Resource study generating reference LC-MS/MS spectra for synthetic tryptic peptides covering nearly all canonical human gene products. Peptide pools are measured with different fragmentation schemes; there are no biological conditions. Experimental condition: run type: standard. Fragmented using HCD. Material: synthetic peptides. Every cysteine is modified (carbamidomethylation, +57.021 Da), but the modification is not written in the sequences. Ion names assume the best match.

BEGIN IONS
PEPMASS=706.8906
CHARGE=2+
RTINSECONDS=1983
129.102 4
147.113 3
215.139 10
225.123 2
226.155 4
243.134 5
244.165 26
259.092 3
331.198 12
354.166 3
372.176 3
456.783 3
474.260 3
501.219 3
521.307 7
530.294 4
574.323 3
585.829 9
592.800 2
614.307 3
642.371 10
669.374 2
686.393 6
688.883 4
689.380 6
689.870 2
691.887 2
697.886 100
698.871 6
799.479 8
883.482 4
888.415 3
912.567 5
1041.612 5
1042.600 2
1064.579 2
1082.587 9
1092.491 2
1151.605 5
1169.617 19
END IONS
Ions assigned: 129.102 -> y1-H2O, 147.113 -> y1, 215.139 -> a2, 225.123 -> b2-H2O, 226.155 -> y2-H2O, 243.134 -> b2, 244.165 -> y2, 259.092 -> internal-EE, 331.198 -> y3, 354.166 -> b3-H2O, 372.176 -> b3, 456.783 -> y8²⁺, 501.219 -> b4, 521.307 -> y9²⁺, 530.294 -> y5, 585.829 -> y10²⁺, 614.307 -> b5, 642.371 -> y11²⁺, 669.374 -> y6-NH3, 686.393 -> y6, 697.886 -> precursor-H2O²⁺, 799.479 -> y7, 883.482 -> b7, 912.567 -> y8, 1041.612 -> y9, 1064.579 -> b9-H2O, 1082.587 -> b9, 1151.605 -> b10-H2O, 1169.617 -> b10
Candidate peptides:
- ELEELLRAQSPK 0.99
PTMs: none | Bond coverage: 10 of 11 | Order not fixed by the main ion series: A8-Q9